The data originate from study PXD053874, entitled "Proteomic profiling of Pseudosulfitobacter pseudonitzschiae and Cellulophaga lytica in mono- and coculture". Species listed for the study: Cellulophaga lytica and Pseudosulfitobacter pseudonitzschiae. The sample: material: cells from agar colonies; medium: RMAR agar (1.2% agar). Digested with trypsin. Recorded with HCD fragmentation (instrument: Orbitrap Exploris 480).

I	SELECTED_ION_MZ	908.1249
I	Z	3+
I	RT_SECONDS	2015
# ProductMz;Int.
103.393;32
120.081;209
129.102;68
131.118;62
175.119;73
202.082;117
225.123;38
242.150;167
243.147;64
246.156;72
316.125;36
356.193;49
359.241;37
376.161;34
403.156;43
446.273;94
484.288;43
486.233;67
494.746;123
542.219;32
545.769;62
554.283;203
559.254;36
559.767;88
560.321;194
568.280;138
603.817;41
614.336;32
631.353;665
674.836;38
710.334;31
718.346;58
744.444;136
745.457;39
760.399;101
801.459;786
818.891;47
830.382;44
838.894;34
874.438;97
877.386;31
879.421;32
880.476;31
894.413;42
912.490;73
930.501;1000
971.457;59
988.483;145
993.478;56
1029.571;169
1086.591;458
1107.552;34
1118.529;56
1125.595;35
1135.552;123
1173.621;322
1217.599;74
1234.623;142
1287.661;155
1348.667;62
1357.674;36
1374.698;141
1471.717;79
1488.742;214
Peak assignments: 175.119 -> y1 +R, 246.156 -> y2 +A, 359.241 -> y3 +L, 446.273 -> y4 +S, 560.321 -> y5 +N, 744.444 -> y7 +IA, 801.459 -> y8 +G, 930.501 -> y9 +E, 1029.571 -> y10 +V, 1086.591 -> y11 +G, 1173.621 -> y12 +S, 1287.661 -> y13 +N, 1374.698 -> y14 +S, 1488.742 -> y15 +N, 242.150 -> b2 +LQ, 356.193 -> b3 +N, 484.288 -> b4 +K, 631.353 -> b5 +F, 760.399 -> b6 +E, 874.438 -> b7 +N, 988.483 -> b8 +N, 494.746 -> b8 2+, 1135.552 -> b9 +F, 568.280 -> b9 2+, 1234.623 -> b10 +V, 1348.667 -> b11 +N, 674.836 -> b11 2+, 718.346 -> b12 2+ +S, 818.891 -> b14 2+ +NS, 912.490 -> y9-H2O, 1357.674 -> y14-NH3, 1471.717 -> y15-NH3, 225.123 -> b2-NH3, 614.336 -> b5-NH3, 971.457 -> b8-NH3, 486.233 -> b8-NH3 2+, 1118.529 -> b9-NH3, 559.767 -> b9-NH3 2+, 1217.599 -> b10-NH3, 838.894 -> b15-NH3 2+, 1107.552 -> a9, 202.082 -> internal-NS, 243.147 -> internal-NK, 316.125 -> internal-NSN, 376.161 -> internal-NNF, 403.156 -> internal-NSNS, 120.081 -> F immonium
Best match: LQNKFENNFVNSNSGVEGIANSLAR (prob. 99%)
Mods: none
Molecular formula: C116H184N36O40
Bond coverage: 22 of 24